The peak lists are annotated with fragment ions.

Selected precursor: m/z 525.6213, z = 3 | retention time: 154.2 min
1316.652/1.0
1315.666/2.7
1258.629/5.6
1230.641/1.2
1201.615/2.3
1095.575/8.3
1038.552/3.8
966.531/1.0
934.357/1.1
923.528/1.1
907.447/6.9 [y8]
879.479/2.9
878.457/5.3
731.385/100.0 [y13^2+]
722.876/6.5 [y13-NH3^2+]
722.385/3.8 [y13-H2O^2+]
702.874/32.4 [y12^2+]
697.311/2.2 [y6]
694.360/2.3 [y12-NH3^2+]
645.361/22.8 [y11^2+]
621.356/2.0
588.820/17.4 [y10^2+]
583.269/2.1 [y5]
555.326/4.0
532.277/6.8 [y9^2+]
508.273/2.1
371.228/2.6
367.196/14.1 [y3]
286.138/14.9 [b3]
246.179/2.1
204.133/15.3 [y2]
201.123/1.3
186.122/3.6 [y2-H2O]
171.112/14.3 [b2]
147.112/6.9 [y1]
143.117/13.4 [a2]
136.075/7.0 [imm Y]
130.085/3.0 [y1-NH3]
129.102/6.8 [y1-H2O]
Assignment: LGDLLRPLNSEYGK, 0.50 / LGDILRPLNSEYGK, 0.50
Leucine and isoleucine cannot be told apart here.
Precursor neutral mass: 1573.842 Da

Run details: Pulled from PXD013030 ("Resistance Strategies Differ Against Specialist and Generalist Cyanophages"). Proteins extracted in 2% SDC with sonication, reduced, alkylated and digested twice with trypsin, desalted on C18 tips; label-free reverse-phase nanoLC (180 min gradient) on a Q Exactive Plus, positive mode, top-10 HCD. Recorded for this sample: organism: Synechococcus; treatment: cyanophage infection. Digest: trypsin. Frag. method: HCD.